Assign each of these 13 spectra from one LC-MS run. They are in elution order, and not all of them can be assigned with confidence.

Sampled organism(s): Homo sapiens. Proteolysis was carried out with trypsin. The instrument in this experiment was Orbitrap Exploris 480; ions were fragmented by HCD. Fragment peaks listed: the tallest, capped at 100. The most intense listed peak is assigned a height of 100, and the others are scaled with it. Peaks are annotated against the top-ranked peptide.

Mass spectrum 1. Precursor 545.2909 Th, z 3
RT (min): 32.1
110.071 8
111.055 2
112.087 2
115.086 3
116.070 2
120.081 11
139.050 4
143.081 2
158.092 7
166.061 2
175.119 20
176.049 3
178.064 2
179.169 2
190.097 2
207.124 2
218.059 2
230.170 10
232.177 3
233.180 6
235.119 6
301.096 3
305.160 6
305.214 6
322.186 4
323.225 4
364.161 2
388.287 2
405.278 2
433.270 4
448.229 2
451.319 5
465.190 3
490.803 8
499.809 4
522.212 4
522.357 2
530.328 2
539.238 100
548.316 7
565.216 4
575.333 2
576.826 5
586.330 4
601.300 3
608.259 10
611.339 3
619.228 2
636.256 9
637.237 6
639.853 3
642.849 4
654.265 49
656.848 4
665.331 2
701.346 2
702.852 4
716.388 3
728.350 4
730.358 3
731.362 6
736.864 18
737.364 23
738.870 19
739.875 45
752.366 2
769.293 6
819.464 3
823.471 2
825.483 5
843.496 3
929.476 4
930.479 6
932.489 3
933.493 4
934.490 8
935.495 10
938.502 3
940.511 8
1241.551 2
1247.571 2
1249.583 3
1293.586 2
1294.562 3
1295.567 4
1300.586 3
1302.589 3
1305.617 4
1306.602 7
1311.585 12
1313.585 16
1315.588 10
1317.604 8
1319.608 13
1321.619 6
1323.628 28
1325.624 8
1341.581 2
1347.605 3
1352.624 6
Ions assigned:
Imm-R-NH3: 112.087
Imm-F: 120.081
y1-NH3: 158.092
y1: 175.119
y2-NH3: 305.160
tag ion: 305.214
y2: 322.186
a1: 405.278
b1: 433.270
y3-NH3: 465.190
b3++: 490.803
y4-NH3: 522.212
y4: 539.238
b4++: 548.316
b5++: 576.826
y7++: 601.300
y5-NH3: 637.237
y5: 654.265
b6++: 656.848
y6: 769.293
Putative peptide: (+304.21)-QK(+304.21)DN(+0.98)GC(+57.02)FR
Certainty: 99%
Modifications: a TMTpro tag on the N-terminus, a TMTpro tag on K2, deamidation on N4 and carbamidomethylation on C6 | Bonds covered: 7 of 7 | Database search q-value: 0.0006

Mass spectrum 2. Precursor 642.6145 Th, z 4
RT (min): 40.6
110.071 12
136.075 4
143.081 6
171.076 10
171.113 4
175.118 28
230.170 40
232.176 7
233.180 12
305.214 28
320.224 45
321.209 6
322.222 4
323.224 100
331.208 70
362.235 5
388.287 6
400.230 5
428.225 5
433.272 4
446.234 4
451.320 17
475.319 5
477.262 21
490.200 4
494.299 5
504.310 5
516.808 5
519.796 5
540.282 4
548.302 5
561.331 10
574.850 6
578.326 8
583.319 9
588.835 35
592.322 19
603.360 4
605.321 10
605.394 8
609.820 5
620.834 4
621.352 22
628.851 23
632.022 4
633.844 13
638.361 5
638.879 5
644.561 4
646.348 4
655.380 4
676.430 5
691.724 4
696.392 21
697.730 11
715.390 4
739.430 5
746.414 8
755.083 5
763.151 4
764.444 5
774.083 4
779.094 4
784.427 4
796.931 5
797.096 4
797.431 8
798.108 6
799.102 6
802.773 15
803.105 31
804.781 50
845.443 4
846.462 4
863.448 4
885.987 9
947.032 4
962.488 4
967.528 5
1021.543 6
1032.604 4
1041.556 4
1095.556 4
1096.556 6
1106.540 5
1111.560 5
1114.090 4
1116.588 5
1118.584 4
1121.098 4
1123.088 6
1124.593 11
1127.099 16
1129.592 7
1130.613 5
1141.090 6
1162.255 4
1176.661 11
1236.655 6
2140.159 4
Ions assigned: nothing assigned
Putative peptide: not identified

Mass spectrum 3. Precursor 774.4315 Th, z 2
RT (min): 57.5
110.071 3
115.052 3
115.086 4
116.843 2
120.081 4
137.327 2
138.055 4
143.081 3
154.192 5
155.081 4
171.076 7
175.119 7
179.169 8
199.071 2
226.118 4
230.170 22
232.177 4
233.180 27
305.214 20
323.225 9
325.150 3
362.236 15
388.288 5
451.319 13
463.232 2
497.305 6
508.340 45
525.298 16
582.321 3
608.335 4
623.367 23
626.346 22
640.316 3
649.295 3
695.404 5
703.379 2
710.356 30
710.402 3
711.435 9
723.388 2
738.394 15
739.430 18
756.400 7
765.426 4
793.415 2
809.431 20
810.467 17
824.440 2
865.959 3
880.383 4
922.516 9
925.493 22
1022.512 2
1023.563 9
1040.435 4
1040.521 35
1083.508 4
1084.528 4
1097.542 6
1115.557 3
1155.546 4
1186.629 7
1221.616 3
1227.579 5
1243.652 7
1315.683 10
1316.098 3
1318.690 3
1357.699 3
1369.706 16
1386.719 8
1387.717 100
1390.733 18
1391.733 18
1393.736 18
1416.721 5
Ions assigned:
tag ion: 305.214
b1: 362.236
y1: 451.319
a2: 497.305
y2: 508.340
b2: 525.298
b3-H2O: 608.335
y3: 623.367
b3: 626.346
a4: 711.435
y4: 738.394
b4: 739.430
parent-H2O++: 765.426
y5: 809.431
b5: 810.467
y6: 922.516
b6: 925.493
b7-H2O: 1022.512
y7: 1023.563
b7: 1040.521
b8: 1097.542
y8: 1186.629
Putative peptide: (+304.21)-GYTLADN(+0.98)GK(+304.21)
Certainty: 99%
Modifications: a TMTpro tag on the N-terminus, deamidation on N7 and a TMTpro tag on K9 | Bonds covered: 8 of 8 | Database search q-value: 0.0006

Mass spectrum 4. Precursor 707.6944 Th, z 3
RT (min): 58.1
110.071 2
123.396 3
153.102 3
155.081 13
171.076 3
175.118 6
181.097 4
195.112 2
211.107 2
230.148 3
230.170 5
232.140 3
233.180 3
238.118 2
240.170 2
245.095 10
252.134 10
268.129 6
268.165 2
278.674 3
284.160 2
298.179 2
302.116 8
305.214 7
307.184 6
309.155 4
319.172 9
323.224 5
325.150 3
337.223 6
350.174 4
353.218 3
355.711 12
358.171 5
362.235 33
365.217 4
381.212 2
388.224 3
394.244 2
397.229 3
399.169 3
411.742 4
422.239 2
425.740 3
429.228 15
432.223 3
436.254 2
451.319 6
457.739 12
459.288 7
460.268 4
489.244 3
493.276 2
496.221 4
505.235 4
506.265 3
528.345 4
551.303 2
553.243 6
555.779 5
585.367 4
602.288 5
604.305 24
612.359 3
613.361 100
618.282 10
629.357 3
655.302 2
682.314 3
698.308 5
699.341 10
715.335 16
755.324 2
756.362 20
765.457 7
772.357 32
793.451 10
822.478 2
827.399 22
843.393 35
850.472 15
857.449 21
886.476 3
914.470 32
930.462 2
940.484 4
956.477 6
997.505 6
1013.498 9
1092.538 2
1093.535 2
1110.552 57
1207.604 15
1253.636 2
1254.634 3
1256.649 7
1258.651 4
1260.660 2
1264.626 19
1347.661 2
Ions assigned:
int. PG: 155.081
int. P(+15.99)G: 171.076
y1: 175.118
int. PP: 195.112
int. PP(+15.99): 211.107
y2: 232.140
int. PM(+15.99): 245.095
int. PPG: 252.134
int. GPP(+15.99): 268.129
int. PGL: 268.165
int. GPM(+15.99): 302.116
tag ion: 305.214
int. GPPG: 309.155
y3: 319.172
int. GPP(+15.99)G: 325.150
y7++: 358.171
b1: 362.235
int. PPGL: 365.217
int. PGPM(+15.99): 399.169
int. PPGLA: 436.254
b2: 459.288
int. PPGLAG: 493.276
int. PPGPM(+15.99): 496.221
y5: 505.235
a3: 528.345
int. PPGPM(+15.99)G: 553.243
y12++: 555.779
a4: 585.367
y13++: 604.305
b4: 613.361
y6: 618.282
y7-NH3: 698.308
y7: 715.335
y8-NH3: 755.324
y8: 772.357
b6-CH4SO: 793.451
y9: 843.393
b7-CH4SO: 850.472
b6: 857.449
a7: 886.476
b7: 914.470
y10: 956.477
y11: 1013.498
y12-H2O: 1092.538
y12-H2O isotope: 1093.535
y12: 1110.552
y13: 1207.604
b11-H2O: 1260.660
y14: 1264.626
y15-CH4SO: 1347.661
Putative peptide: (+304.21)-GPPGPM(+15.99)GPPGLAGPP(+15.99)GESGR
Certainty: 60%

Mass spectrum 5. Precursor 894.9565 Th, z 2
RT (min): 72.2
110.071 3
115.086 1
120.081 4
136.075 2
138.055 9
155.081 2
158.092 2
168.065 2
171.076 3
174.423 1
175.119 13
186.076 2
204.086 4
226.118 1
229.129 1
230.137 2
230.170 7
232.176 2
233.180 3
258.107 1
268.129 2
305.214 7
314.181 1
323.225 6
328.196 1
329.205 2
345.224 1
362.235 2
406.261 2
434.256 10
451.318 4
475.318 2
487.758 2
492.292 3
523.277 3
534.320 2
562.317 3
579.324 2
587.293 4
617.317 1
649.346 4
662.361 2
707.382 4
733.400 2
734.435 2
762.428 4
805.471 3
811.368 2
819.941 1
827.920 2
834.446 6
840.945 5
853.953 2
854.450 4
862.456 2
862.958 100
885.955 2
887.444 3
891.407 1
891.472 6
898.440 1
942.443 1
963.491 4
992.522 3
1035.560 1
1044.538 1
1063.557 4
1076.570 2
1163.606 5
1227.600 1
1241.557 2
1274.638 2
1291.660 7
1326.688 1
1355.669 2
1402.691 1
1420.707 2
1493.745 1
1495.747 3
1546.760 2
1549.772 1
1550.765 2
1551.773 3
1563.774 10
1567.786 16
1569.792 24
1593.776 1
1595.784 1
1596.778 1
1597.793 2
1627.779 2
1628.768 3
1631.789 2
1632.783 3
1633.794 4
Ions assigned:
Imm-F: 120.081
y1-NH3: 158.092
y1: 175.119
y2-NH3: 229.129
tag ion: 305.214
y3-NH3: 328.196
y3: 345.224
a1: 406.261
b1: 434.256
y4: 492.292
a2: 534.320
b2: 562.317
y5: 579.324
b3: 649.346
y6-CH4SO: 662.361
y7-CH4SO: 733.400
a4: 734.435
b4: 762.428
y8-CH4SO: 834.446
parent-CH4SO++: 862.958
parent-H2O++: 885.955
b5: 891.472
y8: 898.440
y9-CH4SO: 963.491
b6: 992.522
a7: 1035.560
b7: 1063.557
y10-CH4SO: 1076.570
y11-CH4SO: 1163.606
y11: 1227.600
y12-CH4SO: 1291.660
y12: 1355.669
b12-H2O: 1596.778
b12-H2O isotope: 1597.793
Putative peptide: (+304.21)-Q(+0.98)QSLETAM(+15.99)SFVAR
Certainty: 99%
Modifications: a TMTpro tag on the N-terminus, deamidation on Q1 and oxidation on M8 | Bonds covered: 11 of 12 | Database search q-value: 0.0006

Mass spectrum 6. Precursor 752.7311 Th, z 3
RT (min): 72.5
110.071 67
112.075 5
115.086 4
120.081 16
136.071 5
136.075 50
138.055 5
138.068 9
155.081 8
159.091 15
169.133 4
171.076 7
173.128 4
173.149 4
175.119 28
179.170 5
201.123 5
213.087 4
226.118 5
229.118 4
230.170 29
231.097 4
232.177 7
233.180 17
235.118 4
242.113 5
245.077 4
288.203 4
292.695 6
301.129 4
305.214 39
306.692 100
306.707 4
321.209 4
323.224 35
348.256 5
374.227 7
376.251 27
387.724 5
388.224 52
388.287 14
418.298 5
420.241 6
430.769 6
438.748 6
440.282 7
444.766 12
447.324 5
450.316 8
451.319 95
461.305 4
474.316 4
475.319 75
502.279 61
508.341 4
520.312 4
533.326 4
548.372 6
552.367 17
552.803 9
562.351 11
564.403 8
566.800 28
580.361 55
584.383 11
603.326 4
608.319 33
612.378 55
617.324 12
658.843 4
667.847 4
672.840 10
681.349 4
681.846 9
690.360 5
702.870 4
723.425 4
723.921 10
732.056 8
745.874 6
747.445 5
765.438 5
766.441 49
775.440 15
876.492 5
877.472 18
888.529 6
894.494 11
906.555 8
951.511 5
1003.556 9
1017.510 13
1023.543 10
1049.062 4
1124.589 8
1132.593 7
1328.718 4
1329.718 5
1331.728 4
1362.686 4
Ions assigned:
Imm-H: 110.071
Imm-Y: 136.075
Imm-W: 159.091
int. LD-CO: 201.123
int. ET-H2O: 213.087
int. LD: 229.118
int. ET: 231.097
int. DE: 245.077
int. HY: 301.129
tag ion: 305.214
b3++: 306.692
a1: 348.256
b1: 376.251
b4++: 388.224
y4-H2O++: 438.748
b5++: 444.766
a2: 447.324
y1: 451.319
b2: 475.319
b6++: 502.279
y2-H2O: 562.351
b7++: 566.800
y2: 580.361
a3: 584.383
b8-H2O++: 608.319
b3: 612.378
b8++: 617.324
b9-H2O++: 672.840
b9++: 681.846
b10++: 745.874
a4: 747.445
y3: 766.441
b4: 775.440
y4-H2O: 876.492
y4-NH3: 877.472
b5: 888.529
y4: 894.494
b6: 1003.556
y5: 1023.543
y6: 1124.589
b7: 1132.593
b9: 1362.686
Putative peptide: (+304.21)-AVHYLDETEQWEK(+304.21)
Certainty: 99%
Modifications: a TMTpro tag on the N-terminus and a TMTpro tag on K13 | Bonds covered: 12 of 12 | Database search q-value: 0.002

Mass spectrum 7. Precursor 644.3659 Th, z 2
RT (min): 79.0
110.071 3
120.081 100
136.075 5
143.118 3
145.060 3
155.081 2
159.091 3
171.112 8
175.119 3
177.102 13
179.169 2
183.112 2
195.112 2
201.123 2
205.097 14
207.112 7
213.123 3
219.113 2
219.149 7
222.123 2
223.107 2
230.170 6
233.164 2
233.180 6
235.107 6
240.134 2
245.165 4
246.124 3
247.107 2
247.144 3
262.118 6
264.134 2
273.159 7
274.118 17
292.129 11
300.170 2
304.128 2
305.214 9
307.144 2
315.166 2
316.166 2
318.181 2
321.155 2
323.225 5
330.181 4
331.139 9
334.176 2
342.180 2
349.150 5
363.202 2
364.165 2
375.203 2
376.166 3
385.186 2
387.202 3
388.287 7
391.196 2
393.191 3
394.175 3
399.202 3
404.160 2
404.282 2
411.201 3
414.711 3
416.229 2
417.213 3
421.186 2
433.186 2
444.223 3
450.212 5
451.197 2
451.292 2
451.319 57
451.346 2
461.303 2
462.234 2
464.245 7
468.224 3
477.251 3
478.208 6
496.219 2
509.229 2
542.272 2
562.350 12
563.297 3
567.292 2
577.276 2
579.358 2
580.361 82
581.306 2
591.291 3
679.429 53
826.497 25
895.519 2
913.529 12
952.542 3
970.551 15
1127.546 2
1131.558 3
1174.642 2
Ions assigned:
Imm-F: 120.081
a2: 143.118
int. GS: 145.060
b2: 171.112
int. GF-CO: 177.102
int. GF: 205.097
int. SF-CO: 207.112
int. FV-CO: 219.149
int. SF: 235.107
int. FV: 247.144
int. GFG: 262.118
int. FGS-H2O: 274.118
int. FGS: 292.129
b3-H2O: 300.170
tag ion: 305.214
int. SFV-H2O: 316.166
b3: 318.181
int. SFV: 334.176
int. GFGS: 349.150
b4: 375.203
int. GSFV: 391.196
b5-H2O: 444.223
y1: 451.319
b5: 462.234
y2-H2O: 562.350
y2: 580.361
b6-H2O: 591.291
y3: 679.429
y4: 826.497
y5-H2O: 895.519
y5: 913.529
y6-H2O: 952.542
y6: 970.551
y8: 1174.642
Putative peptide: IGFGSFVEK(+304.21)
Certainty: 50%
Alternatives: LGFGSFVEK(+304.21) (prob. 50%)

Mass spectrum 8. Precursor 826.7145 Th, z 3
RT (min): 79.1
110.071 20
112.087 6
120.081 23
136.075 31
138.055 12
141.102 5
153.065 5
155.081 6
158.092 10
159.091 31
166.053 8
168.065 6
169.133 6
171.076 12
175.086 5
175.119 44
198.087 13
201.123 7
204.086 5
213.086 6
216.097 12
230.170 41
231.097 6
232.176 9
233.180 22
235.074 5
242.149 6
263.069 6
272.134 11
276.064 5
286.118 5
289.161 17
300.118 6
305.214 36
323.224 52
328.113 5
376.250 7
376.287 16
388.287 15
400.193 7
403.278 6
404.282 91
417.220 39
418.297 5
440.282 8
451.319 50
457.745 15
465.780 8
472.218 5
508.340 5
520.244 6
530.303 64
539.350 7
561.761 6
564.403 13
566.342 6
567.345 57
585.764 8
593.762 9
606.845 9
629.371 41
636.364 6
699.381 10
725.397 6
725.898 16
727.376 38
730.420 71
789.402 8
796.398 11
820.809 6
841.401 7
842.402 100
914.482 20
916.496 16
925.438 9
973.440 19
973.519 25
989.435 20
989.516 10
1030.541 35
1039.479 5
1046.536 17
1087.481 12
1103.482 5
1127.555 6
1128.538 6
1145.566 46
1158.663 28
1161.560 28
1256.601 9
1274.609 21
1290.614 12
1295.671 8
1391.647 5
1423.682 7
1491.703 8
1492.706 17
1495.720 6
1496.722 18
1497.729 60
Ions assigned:
Imm-R-NH3: 112.087
Imm-Y: 136.075
y1-NH3: 158.092
Imm-W: 159.091
y1: 175.119
int. NT-H2O: 198.087
int. TV: 201.123
int. TE-H2O: 213.086
int. NT: 216.097
int. TE: 231.097
int. DM(+15.99)-CO: 235.074
int. IQ: 242.149
int. DM(+15.99): 263.069
y2-NH3: 272.134
int. C(+57.02)D: 276.064
y2: 289.161
tag ion: 305.214
a1: 376.287
y3-NH3: 400.193
b1: 404.282
y3: 417.220
y4: 530.303
a2: 539.350
b2: 567.345
y5: 629.371
a3: 699.381
b3: 727.376
y6: 730.420
b4: 842.402
y7: 916.496
b5-CH4SO: 925.438
y8: 973.519
b5: 989.435
y9: 1030.541
b6-CH4SO: 1039.479
b6: 1103.482
y10-H2O: 1127.555
y10-NH3: 1128.538
y10: 1145.566
y11-H2O: 1256.601
y11: 1274.609
Putative peptide: (+304.21)-VYC(+57.02)DM(+15.99)NTEN(+0.98)GGWTVIQNR
Certainty: 90%
Modifications: a TMTpro tag on the N-terminus, carbamidomethylation on C3, oxidation on M5 and deamidation on N9 | Bonds covered: 17 of 17

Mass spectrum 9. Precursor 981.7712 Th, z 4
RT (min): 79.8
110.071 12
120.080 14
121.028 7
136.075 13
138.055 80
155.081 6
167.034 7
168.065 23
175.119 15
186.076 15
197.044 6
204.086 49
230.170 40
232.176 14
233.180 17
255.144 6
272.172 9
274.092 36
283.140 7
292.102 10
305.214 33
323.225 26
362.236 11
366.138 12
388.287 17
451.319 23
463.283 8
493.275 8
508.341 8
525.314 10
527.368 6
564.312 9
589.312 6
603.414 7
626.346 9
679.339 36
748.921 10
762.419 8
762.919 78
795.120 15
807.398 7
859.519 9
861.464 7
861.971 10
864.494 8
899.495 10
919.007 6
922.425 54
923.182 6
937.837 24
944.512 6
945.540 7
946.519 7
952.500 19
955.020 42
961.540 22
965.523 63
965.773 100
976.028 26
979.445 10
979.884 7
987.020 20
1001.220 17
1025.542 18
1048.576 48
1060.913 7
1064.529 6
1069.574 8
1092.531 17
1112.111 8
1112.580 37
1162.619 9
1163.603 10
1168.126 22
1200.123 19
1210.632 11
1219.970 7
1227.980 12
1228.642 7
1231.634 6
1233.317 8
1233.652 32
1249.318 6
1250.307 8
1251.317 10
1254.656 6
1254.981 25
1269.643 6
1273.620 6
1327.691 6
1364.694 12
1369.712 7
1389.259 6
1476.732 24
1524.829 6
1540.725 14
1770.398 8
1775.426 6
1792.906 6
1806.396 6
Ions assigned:
y1: 175.119
y2-NH3: 255.144
y2: 272.172
tag ion: 305.214
b1: 362.236
b2: 493.275
y5-CH4SO: 525.314
b3: 564.312
y5: 589.312
int. GLK(+304.21): 603.414
b4: 679.339
b9++: 762.919
b14+++: 795.120
b5: 807.398
int. PTIDK(+304.21): 859.519
b11++: 861.971
y8-CH4SO: 864.494
b17+++: 899.495
b6: 922.425
b18+++: 937.837
y20+++: 944.512
y15-CH4SO++: 955.020
y9-CH4SO: 961.540
parent-CH4SO++++: 965.523
parent-CH4SO++++ isotope: 965.773
b13++: 976.028
b7: 979.445
y15++: 987.020
y22+++: 1001.220
y9: 1025.542
y10-CH4SO: 1048.576
a8: 1064.529
b8: 1092.531
y10: 1112.580
y11-CH4SO: 1163.603
y19-CH4SO++: 1168.126
y19++: 1200.123
y14-CH4SO: 1476.732
b9: 1524.829
y14: 1540.725
Putative peptide: (+304.21)-GMADQDGLK(+304.21)PTIDK(+304.21)PSEDSPPLEM(+15.99)LGPR selected as M+1
Certainty: 98%
Modifications: a TMTpro tag on the N-terminus, a TMTpro tag on K9, a TMTpro tag on K14 and oxidation on M24 | Bonds covered: 18 of 27 | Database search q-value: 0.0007

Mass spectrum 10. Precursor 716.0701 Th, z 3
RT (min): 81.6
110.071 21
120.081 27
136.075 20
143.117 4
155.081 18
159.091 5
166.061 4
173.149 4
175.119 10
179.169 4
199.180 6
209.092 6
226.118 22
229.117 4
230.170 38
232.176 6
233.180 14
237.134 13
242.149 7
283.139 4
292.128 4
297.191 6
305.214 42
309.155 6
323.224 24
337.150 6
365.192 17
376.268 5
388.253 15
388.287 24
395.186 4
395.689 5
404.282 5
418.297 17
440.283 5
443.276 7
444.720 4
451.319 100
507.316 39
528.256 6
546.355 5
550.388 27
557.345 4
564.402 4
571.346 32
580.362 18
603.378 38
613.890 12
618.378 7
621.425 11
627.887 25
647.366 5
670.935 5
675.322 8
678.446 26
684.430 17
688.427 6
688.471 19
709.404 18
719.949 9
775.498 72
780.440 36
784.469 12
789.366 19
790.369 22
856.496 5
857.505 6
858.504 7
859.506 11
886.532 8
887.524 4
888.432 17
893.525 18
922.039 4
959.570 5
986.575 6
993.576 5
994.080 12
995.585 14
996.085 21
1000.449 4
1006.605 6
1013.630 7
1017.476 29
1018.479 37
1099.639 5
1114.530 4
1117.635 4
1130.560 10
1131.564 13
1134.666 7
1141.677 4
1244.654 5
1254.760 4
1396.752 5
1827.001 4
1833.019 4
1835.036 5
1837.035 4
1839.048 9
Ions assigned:
Imm-H: 110.071
Imm-F: 120.081
Imm-Y: 136.075
int. PGA: 226.118
b2: 237.134
int. QPG: 283.139
tag ion: 305.214
b3: 365.192
y5++: 388.253
b6++: 395.186
b7++: 444.720
y1: 451.319
b4: 528.256
y2: 550.388
y3: 621.425
b5: 675.322
y4: 678.446
y5: 775.498
b6: 789.366
y6-NH3: 886.532
b7: 888.432
b8-NH3: 1000.449
b8: 1017.476
b9: 1130.560
b9 isotope: 1131.564
Putative peptide: VHQYFNVELIQPGAVK(+304.21)
Certainty: 99%
Modifications: a TMTpro tag on K16 | Bonds covered: 13 of 15 | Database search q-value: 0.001

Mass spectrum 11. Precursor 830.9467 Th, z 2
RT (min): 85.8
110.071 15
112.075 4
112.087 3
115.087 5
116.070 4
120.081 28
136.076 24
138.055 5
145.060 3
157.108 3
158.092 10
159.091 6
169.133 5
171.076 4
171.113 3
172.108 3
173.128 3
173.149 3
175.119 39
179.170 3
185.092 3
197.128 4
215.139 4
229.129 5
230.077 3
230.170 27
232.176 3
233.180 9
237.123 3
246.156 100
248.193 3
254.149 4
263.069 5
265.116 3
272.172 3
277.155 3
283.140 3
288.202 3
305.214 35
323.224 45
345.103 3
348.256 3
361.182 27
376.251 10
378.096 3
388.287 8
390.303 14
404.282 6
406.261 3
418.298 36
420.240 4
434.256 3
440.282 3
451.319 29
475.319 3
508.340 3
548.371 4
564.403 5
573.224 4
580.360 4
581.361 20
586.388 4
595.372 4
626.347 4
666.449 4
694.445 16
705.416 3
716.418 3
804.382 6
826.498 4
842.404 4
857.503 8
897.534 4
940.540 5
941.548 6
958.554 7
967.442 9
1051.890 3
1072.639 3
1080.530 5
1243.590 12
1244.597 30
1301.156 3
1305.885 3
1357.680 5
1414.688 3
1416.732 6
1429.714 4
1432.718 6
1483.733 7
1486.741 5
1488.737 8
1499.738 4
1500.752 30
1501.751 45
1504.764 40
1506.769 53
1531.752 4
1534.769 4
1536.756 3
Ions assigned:
Imm-R-NH3: 112.087
Imm-Y: 136.076
y1-H2O: 157.108
y1-NH3: 158.092
y1: 175.119
y2-NH3: 229.129
y2: 246.156
tag ion: 305.214
int. NDN(+0.98): 345.103
y3: 361.182
a1: 390.303
b1: 418.298
y5-NH3: 573.224
b2: 581.361
a3: 666.449
b3: 694.445
y7: 804.382
b4: 857.503
b5-H2O: 940.540
b5-H2O isotope: 941.548
b5: 958.554
y8: 967.442
y9: 1080.530
y10: 1243.590
Putative peptide: (+304.21)-IYLYTLNDN(+0.98)AR
Certainty: 99%
Modifications: a TMTpro tag on the N-terminus and deamidation on N9 | Bonds covered: 8 of 10 | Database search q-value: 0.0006

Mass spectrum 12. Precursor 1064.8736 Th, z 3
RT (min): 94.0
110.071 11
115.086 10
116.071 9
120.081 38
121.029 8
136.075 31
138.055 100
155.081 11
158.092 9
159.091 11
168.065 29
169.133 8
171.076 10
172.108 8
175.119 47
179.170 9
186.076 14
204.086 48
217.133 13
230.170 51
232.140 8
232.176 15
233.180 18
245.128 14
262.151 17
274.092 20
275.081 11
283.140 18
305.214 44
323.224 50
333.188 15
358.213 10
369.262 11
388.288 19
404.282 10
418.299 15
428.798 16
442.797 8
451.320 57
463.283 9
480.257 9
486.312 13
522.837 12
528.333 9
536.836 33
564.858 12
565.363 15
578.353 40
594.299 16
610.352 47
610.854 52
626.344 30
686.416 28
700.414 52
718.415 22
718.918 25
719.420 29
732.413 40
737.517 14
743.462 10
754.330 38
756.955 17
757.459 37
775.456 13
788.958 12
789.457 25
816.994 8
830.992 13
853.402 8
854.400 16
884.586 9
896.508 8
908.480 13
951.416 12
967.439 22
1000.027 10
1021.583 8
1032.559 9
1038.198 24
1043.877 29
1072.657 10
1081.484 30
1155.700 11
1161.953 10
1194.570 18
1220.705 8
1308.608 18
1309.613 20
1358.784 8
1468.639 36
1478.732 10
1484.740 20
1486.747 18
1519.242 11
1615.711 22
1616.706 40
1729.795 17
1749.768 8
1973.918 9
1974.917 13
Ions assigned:
Imm-F: 120.081
y1-NH3: 158.092
y1: 175.119
y2: 262.151
tag ion: 305.214
y3: 333.188
int. PFL: 358.213
b1++: 369.262
b2++: 442.797
y4: 480.257
b3++: 486.312
b4++: 536.836
y5: 594.299
b5++: 610.352
b5++ isotope: 610.854
b7++: 732.413
b1: 737.517
y6: 754.330
b8++: 788.958
b8++ isotope: 789.457
y7: 853.402
y7 isotope: 854.400
b2: 884.586
y8: 967.439
b4: 1072.657
y9: 1081.484
b5-CH4SO: 1155.700
y10: 1194.570
y11: 1308.608
y11 isotope: 1309.613
y12: 1468.639
y13: 1615.711
y13 isotope: 1616.706
Putative peptide: (+304.21)-K(+304.21)FSTM(+15.99)PFLFC(+57.02)NINNVC(+57.02)NFASR selected as M+1
Certainty: 99%
Modifications: a TMTpro tag on the N-terminus, a TMTpro tag on K1, oxidation on M5, carbamidomethylation on C10 and carbamidomethylation on C16 | Bonds covered: 19 of 20 | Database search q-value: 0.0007

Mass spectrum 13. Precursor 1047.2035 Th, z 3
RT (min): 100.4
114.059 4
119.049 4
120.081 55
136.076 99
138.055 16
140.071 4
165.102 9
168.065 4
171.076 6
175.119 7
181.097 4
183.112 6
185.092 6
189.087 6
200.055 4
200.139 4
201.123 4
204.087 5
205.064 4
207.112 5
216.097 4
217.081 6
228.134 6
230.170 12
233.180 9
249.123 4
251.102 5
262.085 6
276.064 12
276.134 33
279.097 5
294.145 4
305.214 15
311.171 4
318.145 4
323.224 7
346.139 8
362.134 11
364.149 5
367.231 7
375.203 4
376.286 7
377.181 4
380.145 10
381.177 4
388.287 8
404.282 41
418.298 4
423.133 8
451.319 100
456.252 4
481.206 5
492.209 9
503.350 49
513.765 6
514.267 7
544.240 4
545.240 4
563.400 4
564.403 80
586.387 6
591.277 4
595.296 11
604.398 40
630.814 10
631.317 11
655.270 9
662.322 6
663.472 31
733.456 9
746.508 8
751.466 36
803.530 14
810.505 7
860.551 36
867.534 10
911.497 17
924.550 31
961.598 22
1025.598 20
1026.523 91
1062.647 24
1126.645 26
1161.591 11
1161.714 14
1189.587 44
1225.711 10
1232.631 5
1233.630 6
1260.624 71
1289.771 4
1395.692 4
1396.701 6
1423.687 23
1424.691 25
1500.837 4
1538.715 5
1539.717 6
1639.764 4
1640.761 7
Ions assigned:
Imm-F: 120.081
Imm-Y: 136.076
int. VT-H2O: 183.112
int. N(+0.98)T-CO: 189.087
int. QV-CO: 200.139
int. VT: 201.123
int. GM(+15.99): 205.064
int. TGG: 216.097
int. N(+0.98)T: 217.081
int. QV: 228.134
int. TF: 249.123
int. DY-CO: 251.102
int. GGM(+15.99): 262.085
int. C(+57.02)D: 276.064
int. FQ: 276.134
int. DY: 279.097
tag ion: 305.214
int. N(+0.98)TF-H2O: 346.139
int. YN(+0.98)T-H2O: 362.134
int. N(+0.98)TF: 364.149
int. FQV: 375.203
a1: 376.286
int. TFQ: 377.181
int. YN(+0.98)T: 380.145
b1: 404.282
int. FC(+57.02)D: 423.133
y1: 451.319
int. N(+0.98)TFQ: 492.209
b2: 503.350
y2: 564.403
b3-H2O: 586.387
b3: 604.398
y3: 663.472
b4-H2O: 733.456
y4-CH4SO: 746.508
b4: 751.466
y5-CH4SO: 803.530
y4: 810.505
y6-CH4SO: 860.551
y5: 867.534
b5: 911.497
y6: 924.550
y7-CH4SO: 961.598
y7: 1025.598
b6: 1026.523
y8-CH4SO: 1062.647
y8: 1126.645
a7: 1161.591
y9-CH4SO: 1161.714
b7: 1189.587
y9: 1225.711
a8: 1232.631
a8 isotope: 1233.630
b8: 1260.624
y10-CH4SO: 1289.771
a9: 1395.692
a9 isotope: 1396.701
b9: 1423.687
b9 isotope: 1424.691
y11: 1500.837
b10: 1538.715
b10 isotope: 1539.717
b11: 1639.764
b11 isotope: 1640.761
Putative peptide: (+304.21)-VVTFC(+57.02)DYAYN(+0.98)TFQVTTGGM(+15.99)VLK(+304.21)
Certainty: 90%
Modifications: a TMTpro tag on the N-terminus, carbamidomethylation on C5, deamidation on N10, oxidation on M19 and a TMTpro tag on K22 | Bonds covered: 20 of 21